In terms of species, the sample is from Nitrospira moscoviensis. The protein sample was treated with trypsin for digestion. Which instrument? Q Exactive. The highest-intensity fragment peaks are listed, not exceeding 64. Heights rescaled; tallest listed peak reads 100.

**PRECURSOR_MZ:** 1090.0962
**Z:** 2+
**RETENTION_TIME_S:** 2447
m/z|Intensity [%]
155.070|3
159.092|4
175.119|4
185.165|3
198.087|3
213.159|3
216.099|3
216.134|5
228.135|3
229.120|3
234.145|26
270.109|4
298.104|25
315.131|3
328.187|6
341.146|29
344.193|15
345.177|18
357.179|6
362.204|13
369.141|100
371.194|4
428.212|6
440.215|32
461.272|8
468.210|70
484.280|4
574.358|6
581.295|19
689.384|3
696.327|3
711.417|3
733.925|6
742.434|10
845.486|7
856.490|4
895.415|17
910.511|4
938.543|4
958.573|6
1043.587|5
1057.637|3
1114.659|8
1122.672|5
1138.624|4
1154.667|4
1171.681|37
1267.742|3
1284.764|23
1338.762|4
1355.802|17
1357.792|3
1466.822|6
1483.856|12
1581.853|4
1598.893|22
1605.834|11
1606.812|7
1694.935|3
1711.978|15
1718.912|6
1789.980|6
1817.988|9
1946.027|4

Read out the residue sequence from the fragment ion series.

The 2+ precursor ion, m/z 1090.0962, has neutral mass 2178.178 Da.

y series from the C-terminal end, starting value H2O + H+ (19.018):
y2 234.145: +215.127 = maybe K + S; order not shown
y3 362.204: +128.059 = Q
y4 461.272: +99.068 = V
y5 574.358: +113.086 = L/I
y6 689.384: +115.026 = D
y7 845.486: +156.102 = R
y8 958.573: +113.087 = L/I
y9 1057.637: +99.064 = V
y10 1114.659: +57.022 = G
y11 1171.681: +57.022 = G
y12 1284.764: +113.083 = L/I
y13 1355.802: +71.038 = A
y14 1483.856: +128.054 = Q
y15 1598.893: +115.037 = D
y16 1711.978: +113.085 = L/I
What remains between the final y ion and the whole peptide (MH+)? 467.21 = a stretch that the mass alone does not identify

b series, read from the N-terminus, starting from a proton (1.007):
b? 298.104: +297.097 = maybe C(+57.02) + H; order not shown
b? 369.141: +71.037 = A
b? 468.210: +99.069 = V
b? 581.295: +113.085 = L/I
b? 696.327: +115.032 = D
b? 895.415: +199.088 = maybe A + Q; order not shown
b? 1605.834: +710.419 = a stretch that the mass alone does not identify
b? 1718.912: +113.078 = L/I
b? 1817.988: +99.076 = V
b? 1946.027: +128.039 = Q
Going from the last b ion to the whole peptide (MH+ minus water): 215.15 = a stretch that the mass alone does not identify

That gives <gap 297.097>AVLDQALGGVLRDLVQ<gap 215.127>; these steps do not settle the rest. L stands for leucine or isoleucine, which have the same mass.

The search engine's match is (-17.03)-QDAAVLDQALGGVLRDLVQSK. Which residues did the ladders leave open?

The gap of 297.097 is (-17.03)-QDA, calculated 297.096.
The gap of 215.127 is SK, calculated 215.127.
The whole peptide comes to 2178.164 Da, against 2178.178 measured.

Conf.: 99%
Peak annotations:
y2 234.145
y3 362.204
y4 461.272
y5 574.358
y6 689.384
y7 845.486
y8 958.573
y9 1057.637
y10 1114.659
y11 1171.681
y12 1284.764
y13 1355.802
y14 1483.856
y14^2 742.434
y15 1598.893
y16 1711.978
y16^2 856.490
b3 298.104
b4 369.141
b5 468.210
b6 581.295
b7 696.327
b9 895.415
b16 1605.834
b17 1718.912
b18 1817.988
b19 1946.027
y2-18 216.134
y3-18 344.193
y3-17 345.177
y12-17 1267.742
y14-17^2 733.925
y15-17 1581.853
y16-17 1694.935
a3 270.109
a4 341.146
a5 440.215
a18 1789.980
int(VL-28) 185.165
int(QS-18) 198.087
int(VL) 213.159
int(QS) 216.099
int(VQ) 228.135
int(LD) 229.120
int(DQA) 315.131
int(VLD) 328.187
int(LDQ) 357.179
int(LDQA) 428.212